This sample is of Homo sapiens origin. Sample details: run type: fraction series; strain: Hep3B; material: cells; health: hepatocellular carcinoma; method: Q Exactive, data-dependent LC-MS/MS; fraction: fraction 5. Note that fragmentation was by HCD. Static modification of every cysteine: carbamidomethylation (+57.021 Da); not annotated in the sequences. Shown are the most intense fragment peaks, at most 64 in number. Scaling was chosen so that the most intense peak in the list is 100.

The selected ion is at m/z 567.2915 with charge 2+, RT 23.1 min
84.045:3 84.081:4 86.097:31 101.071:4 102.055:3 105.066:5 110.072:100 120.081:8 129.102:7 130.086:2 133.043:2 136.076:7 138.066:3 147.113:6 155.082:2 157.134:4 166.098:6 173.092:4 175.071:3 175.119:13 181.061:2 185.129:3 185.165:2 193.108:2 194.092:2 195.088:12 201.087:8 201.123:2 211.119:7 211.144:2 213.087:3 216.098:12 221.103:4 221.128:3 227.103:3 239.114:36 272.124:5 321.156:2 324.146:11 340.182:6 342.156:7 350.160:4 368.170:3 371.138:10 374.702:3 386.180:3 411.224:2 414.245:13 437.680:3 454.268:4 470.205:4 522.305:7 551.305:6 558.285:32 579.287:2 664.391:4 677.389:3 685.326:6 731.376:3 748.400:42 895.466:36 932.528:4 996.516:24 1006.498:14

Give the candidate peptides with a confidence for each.
HTFPELAYR
Estimated probability: 99%

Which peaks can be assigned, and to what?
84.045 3 E-18 immonium
84.081 4 n/a
86.097 31 L/I immonium
101.071 4 n/a
102.055 3 E immonium
105.066 5 n/a
110.072 100 H immonium
120.081 8 F immonium
129.102 7 n/a
130.086 2 n/a
133.043 2 n/a
136.076 7 Y immonium
138.066 3 n/a
147.113 6 n/a
155.082 2 n/a
157.134 4 internal LA-28
166.098 6 n/a
173.092 4 n/a
175.071 3 n/a
175.119 13 y1
181.061 2 n/a
185.129 3 internal LA
185.165 2 n/a
193.108 2 n/a
194.092 2 n/a
195.088 12 n/a
201.087 8 n/a
201.123 2 n/a
211.119 7 a2
211.144 2 n/a
213.087 3 n/a
216.098 12 n/a
221.103 4 b2-18
221.128 3 n/a
227.103 3 internal PE
239.114 36 b2
272.124 5 n/a
321.156 2 y2-17
324.146 11 n/a
340.182 6 n/a
342.156 7 n/a
350.160 4 n/a
368.170 3 b3-18
371.138 10 n/a
374.702 3 y6^2
386.180 3 b3
411.224 2 internal PELA
414.245 13 n/a
437.680 3 n/a
454.268 4 n/a
470.205 4 n/a
522.305 7 y4
551.305 6 n/a
558.285 32 precursor-18^2
579.287 2 n/a
664.391 4 n/a
677.389 3 n/a
685.326 6 n/a
731.376 3 y6-17
748.400 42 y6
895.466 36 y7
932.528 4 n/a
996.516 24 y8
1006.498 14 n/a

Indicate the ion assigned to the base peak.
m/z 110.072 is assigned as H immonium, that is, the immonium ion of histidine.

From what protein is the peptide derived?
Phenylalanine--tRNA ligase beta subunit (FARSB, Q9NSD9), residues 297 to 305.